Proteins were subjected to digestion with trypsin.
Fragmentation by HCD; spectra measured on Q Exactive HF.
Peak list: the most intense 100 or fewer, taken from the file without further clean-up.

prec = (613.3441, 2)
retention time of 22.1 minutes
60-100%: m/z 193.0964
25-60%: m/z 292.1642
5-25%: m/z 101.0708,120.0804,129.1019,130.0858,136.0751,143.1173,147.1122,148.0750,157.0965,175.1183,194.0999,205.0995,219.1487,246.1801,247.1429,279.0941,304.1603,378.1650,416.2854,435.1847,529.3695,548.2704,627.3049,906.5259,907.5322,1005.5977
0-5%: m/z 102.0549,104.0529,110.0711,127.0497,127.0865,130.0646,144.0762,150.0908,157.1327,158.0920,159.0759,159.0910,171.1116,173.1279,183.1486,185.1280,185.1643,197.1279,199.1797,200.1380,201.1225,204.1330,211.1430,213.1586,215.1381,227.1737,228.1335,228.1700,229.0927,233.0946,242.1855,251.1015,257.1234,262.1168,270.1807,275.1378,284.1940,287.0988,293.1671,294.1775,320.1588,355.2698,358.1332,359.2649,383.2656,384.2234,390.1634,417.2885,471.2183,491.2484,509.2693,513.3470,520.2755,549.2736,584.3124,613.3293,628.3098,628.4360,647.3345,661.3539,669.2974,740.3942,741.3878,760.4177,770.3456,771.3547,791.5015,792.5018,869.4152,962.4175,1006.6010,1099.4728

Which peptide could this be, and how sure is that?
#1 [Carbamidomethyl]-YVDYVLGIVK	90%

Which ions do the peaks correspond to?
147.1122 is y1+, 246.1801 is y2+, 359.2649 is y3+, 416.2854 is y4+, 529.3695 is y5+, 628.4360 is y6+, 791.5015 is y7+, 906.5259 is y8+, 1005.5977 is y9+, 320.1588 is b2+, 435.1847 is b3+, 129.1019 is y1-H2O+, 130.0858 is y1-NH3+, 228.1700 is y2-H2O+, 193.0964 is a1+, 292.1642 is a2+, 143.1173 is LG-CO internal, 171.1116 is LG internal, 185.1643 is VL-CO internal, 213.1586 is VL internal, 251.1015 is DY-CO internal, 270.1807 is VLG internal, 279.0941 is DY internal, 284.1940 is LGI internal, 378.1650 is VDY internal, 383.2656 is VLGI internal, 491.2484 is DYVL internal, 136.0751 is imm Y, 194.0999 is a1+ isotope, 293.1671 is a2+ isotope, 417.2885 is y4+ isotope, 792.5018 is y7+ isotope, 907.5322 is y8+ isotope, 1006.6010 is y9+ isotope

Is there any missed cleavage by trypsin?
Count: 0.

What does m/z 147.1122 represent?
It is y1+ at m/z 147.1122: the last residue (K), charge 1+.